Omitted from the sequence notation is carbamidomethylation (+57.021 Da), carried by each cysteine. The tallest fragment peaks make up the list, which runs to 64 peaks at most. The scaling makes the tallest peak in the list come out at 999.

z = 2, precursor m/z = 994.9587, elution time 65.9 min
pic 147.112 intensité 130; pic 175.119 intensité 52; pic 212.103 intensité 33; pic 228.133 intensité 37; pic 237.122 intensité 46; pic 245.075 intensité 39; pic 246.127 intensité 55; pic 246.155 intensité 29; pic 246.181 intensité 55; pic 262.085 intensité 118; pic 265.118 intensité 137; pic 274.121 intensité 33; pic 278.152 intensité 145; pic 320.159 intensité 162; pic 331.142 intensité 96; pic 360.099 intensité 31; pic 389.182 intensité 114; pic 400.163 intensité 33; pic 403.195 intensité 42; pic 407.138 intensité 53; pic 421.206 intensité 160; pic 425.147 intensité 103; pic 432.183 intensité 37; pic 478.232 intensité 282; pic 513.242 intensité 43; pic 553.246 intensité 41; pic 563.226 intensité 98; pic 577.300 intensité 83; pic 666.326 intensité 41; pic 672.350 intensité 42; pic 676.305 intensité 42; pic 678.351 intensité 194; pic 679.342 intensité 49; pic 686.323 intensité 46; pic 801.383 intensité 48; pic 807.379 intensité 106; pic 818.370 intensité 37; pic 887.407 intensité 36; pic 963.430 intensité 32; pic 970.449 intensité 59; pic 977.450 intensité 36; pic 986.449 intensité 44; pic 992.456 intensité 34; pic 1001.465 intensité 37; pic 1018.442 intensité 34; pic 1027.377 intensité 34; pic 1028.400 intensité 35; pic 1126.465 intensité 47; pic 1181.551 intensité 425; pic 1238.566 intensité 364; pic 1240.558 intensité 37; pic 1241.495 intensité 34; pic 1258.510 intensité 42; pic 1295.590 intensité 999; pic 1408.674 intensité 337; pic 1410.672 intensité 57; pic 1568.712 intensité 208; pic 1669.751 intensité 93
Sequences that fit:
* GVYTCLGGPNYETVAEMK - 0.99
Monoisotopic mass: 1987.9019 Da; Mass error: +0.5 ppm; Cleavages seen: 13 of 17; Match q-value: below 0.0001; Protein match: Purine nucleoside phosphorylase (100121298, A0A7M7QQX2); Location: 254-271; Precursor neutral mass: 1987.903 Da
Fragment matches:
1295.59 → y12
1181.55 → y10
1238.57 → y11
1408.67 → y13
478.23 → y4
1568.71 → y14
678.35 → y6
320.16 → b3
421.21 → b4
278.15 → y2
265.12 → internal YT
147.11 → y1
262.09 → internal TC
389.18 → y3-H2O
807.38 → y7
425.15 → internal YTC
563.23 → b5-H2O
331.14 → internal CLG
1669.75 → y15
577.30 → y5
970.45 → y8
246.13 → internal CL-CO
407.14 → internal YTC-H2O
237.12 → internal YT-CO
986.45 → precursor-NH3 2+
403.20 → b4-H2O
676.31 → b6-H2O
228.13 → internal LGG
432.18 → internal GPNY
887.41 → b9-H2O
212.10 → internal PN
274.12 → internal CL

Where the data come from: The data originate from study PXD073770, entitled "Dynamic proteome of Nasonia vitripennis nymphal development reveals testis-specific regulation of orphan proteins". Sample origin: Nasonia vitripennis. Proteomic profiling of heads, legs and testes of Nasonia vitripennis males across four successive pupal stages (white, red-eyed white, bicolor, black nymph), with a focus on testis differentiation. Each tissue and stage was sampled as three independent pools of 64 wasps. The peptides come from proteins digested with trypsin. Acquisition instrument: Q Exactive HF.